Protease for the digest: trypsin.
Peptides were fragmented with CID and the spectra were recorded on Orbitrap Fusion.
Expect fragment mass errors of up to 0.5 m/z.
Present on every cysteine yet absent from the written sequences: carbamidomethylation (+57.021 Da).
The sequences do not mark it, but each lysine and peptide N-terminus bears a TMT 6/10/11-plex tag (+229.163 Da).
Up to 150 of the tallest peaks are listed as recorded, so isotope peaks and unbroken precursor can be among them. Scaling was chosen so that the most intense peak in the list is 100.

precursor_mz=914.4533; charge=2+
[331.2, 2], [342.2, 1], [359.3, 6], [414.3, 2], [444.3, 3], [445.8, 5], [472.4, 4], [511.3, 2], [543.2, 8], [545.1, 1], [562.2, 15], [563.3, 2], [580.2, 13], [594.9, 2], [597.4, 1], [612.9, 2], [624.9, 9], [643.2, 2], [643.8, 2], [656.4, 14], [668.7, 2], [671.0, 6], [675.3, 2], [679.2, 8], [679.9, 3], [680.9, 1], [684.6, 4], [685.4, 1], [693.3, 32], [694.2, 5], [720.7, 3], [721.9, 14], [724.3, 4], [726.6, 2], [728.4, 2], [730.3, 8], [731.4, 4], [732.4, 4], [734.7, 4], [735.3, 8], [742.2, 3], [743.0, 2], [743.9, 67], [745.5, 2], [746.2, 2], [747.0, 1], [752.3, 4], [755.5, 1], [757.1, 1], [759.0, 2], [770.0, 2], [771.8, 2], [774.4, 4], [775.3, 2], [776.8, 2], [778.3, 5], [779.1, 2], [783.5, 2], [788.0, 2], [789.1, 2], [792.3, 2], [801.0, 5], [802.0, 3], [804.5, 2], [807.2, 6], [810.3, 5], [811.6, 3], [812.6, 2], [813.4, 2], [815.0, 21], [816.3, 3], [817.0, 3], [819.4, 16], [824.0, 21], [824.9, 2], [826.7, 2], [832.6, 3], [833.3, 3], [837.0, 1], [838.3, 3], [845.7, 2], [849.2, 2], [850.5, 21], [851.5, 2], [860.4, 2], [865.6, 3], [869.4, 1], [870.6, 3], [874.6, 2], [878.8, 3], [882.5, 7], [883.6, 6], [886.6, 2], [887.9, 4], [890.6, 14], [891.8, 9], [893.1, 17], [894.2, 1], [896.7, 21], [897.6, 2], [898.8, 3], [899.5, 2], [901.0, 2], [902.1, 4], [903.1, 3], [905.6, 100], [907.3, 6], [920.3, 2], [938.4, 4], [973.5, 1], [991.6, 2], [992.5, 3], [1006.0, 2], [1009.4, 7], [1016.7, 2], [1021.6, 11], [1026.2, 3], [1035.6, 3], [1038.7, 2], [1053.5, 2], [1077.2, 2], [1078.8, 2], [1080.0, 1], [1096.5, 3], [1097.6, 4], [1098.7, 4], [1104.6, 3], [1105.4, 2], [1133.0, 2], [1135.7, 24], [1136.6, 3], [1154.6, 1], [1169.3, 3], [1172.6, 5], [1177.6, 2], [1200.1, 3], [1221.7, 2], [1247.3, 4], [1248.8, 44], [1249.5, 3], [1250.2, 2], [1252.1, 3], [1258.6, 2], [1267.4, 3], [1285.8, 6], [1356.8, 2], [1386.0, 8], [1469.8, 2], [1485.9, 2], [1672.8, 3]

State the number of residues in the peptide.
A total of 13 residues.

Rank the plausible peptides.
ELALYAMNLHTCY, 99%

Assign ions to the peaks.
331.2	a1
359.3	b1
444.3	a2
472.4	b2
543.2	b3
562.2	y4-H2O
563.3	y4-H2O 13C
580.2	y4
656.4	b4
675.3	y5-H2O
679.2	y11²⁺
693.3	y5
694.2	y5 13C
743.9	b11²⁺
815.0	b12-H2O²⁺
819.4	b5
824.0	b12²⁺
890.6	b6
905.6	prec-H2O²⁺
938.4	y7
992.5	y8-NH3
1009.4	y8
1021.6	b7
1135.7	b8
1136.6	b8 13C
1248.8	b9

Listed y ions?
y4, y5, y7, y8 and y11.

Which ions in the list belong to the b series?
b1, b2, b3, b4, b5, b6, b7, b8, b9, b11 and b12.

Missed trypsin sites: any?
No, none.

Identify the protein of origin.
Pyruvate:ferredoxin oxidoreductase (PAPYR_7937, A0ABQ8UEB4), residues 1049 to 1061.